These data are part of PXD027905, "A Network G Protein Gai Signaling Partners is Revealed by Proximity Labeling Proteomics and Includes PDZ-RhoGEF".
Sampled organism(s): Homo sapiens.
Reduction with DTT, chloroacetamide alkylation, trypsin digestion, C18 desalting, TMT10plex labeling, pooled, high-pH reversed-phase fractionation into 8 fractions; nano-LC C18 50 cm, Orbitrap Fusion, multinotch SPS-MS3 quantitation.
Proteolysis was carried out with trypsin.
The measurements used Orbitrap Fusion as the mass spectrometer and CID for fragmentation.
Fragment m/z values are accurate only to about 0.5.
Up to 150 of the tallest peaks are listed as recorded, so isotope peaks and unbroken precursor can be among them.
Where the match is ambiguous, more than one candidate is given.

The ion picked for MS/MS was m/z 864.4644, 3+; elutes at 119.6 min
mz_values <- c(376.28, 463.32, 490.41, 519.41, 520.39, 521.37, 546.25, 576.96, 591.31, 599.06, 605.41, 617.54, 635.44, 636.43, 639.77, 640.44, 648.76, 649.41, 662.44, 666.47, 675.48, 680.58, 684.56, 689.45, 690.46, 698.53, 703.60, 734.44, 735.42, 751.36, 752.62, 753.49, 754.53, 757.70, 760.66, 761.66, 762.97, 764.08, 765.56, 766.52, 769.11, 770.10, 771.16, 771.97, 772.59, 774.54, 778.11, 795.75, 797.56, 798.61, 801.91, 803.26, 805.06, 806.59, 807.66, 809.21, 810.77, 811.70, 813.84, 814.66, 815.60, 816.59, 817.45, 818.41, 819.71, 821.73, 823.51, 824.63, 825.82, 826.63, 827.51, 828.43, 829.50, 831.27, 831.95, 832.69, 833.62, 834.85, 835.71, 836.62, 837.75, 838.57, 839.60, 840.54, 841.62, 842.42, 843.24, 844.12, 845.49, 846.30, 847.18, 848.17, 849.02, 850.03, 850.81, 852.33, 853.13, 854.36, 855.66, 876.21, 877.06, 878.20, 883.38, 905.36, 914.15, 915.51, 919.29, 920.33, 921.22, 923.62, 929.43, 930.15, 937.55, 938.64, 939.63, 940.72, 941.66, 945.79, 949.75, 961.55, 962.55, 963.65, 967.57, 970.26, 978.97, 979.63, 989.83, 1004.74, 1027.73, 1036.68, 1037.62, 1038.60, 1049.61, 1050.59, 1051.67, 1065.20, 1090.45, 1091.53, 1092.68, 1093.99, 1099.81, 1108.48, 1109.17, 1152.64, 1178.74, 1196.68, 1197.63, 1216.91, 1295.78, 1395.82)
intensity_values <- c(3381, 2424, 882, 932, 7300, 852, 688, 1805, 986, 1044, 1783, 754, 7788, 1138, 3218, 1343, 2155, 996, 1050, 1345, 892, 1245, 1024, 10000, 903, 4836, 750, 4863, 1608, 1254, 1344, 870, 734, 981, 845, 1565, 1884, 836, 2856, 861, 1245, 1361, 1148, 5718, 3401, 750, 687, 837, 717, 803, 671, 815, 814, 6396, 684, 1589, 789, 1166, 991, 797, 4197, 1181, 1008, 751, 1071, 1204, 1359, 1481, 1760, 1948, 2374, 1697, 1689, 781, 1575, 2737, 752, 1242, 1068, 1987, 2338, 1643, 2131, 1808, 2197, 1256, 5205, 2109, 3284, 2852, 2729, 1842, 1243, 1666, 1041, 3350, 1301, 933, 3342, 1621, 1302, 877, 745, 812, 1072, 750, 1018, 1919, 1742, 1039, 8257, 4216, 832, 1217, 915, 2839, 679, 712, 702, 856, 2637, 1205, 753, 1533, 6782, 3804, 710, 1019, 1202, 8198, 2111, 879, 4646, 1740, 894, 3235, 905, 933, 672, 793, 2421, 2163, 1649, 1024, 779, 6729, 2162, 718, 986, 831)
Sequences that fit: {"(+229.16)-VHTVVASNN(+0.98)GSVFSVEVDGSK(+229.16)": "90%", "(+229.16)-VHTVVASN(+0.98)NGSVFSVEVDGSK(+229.16)": "5%"}
Same sequence; the site is what is uncertain.
Modified residues: a TMT 6/10/11-plex tag on the N-terminus, deamidation on N9 and a TMT 6/10/11-plex tag on K21
Chemical formula: C107[13C]8H185N27[15N]2O38
Calculated monoisotopic mass: 2590.3644 Da
Share of listed intensity explained: 43%
Bond coverage: 16 of 20
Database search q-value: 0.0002
Protein: Propionyl-CoA carboxylase alpha chain, mitochondrial (PCCA, P05165)
Organism: Homo sapiens
Residues the ladder does not order: V1-V4, V15-E16
Assignments, taking the likeliest candidate:
376.28	y1
463.32	y2
520.39	y3
635.44	y4
734.44	y5
962.55	y7
1049.61	y8
1196.68	y9
1295.78	y10
778.11	y13^2
914.15	y16^2
666.47	b4
765.56	b5
836.62	b6
923.62	b7
1152.64	b9
576.96	b9^2
605.41	b10^2
1395.82	b12
698.53	b12^2
771.97	b13^2
815.60	b14^2
929.43	b16^2
978.97	b17^2
1036.68	b18^2
1065.20	b19^2
1178.74	y9-H2O
689.45	b12-H2O^2
806.59	b14-H2O^2
521.37	y3 iso1
636.43	y4 iso1
735.42	y5 iso1
766.52	b5 iso1
1050.59	y8 iso1
1197.63	y9 iso1